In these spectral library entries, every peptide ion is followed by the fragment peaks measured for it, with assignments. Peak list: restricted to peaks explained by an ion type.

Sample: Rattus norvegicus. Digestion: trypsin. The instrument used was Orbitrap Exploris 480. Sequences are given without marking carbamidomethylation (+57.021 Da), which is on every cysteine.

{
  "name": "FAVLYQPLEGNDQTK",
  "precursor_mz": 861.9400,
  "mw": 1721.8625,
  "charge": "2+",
  "mzs": [120.081, 129.102, 136.076, 147.113, 171.113, 185.165, 191.118, 213.160, 219.113, 249.160, 277.155, 284.197, 292.129, 318.181, 376.220, 403.270, 405.214, 431.265, 626.278, 662.311, 791.353, 904.438, 1001.490, 1111.537, 1112.525, 1129.549, 1292.611, 1405.695],
  "intensities": [18, 22, 21, 9, 6, 7, 15, 9, 59, 9, 8, 7, 12, 54, 6, 7, 5, 10, 8, 22, 13, 6, 100, 9, 27, 8, 22, 8],
  "ann": ["imm(F)", "y(1)-H2O", "imm(Y)", "y(1)", "int. AV", "int. VL-CO", "a(2)", "int. VL", "b(2)", "int. LY-CO", "int. LY", "int. AVL", "int. YQ", "b(3)", "y(3)", "a(4)", "int. LYQ", "b(4)", "int. PLEGND", "y(6)", "y(7)", "y(8)", "y(9)", "y(10)-H2O", "y(10)-NH3", "y(10)", "y(11)", "y(12)"]
}
Reliability: very strong, 99%

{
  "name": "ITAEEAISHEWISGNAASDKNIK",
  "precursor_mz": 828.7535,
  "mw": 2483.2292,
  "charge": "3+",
  "mzs": [129.102, 147.113, 159.092, 173.092, 187.144, 201.087, 215.139, 268.165, 374.240, 502.335, 704.394, 775.432, 846.467, 1017.532, 1081.519, 1104.567, 1217.652, 1267.600, 1403.729, 1756.860, 1869.950, 1940.988, 2070.024, 2270.104, 2371.160],
  "intensities": [53, 27, 32, 23, 83, 21, 59, 35, 19, 33, 31, 36, 19, 29, 25, 100, 22, 30, 29, 33, 15, 26, 27, 64, 31],
  "ann": ["y(1)-H2O", "y(1)", "imm(W)", "int. TA", "a(2)", "int. AE", "b(2)", "b(3)-H2O", "y(3)", "y(4)", "y(6)", "y(7)", "y(8)", "y(10)", "b(10)", "y(11)", "y(12)", "b(11)", "y(13)", "y(16)", "y(17)", "y(18)", "y(19)", "y(21)", "y(22)"]
}
Reliability: very strong, 99%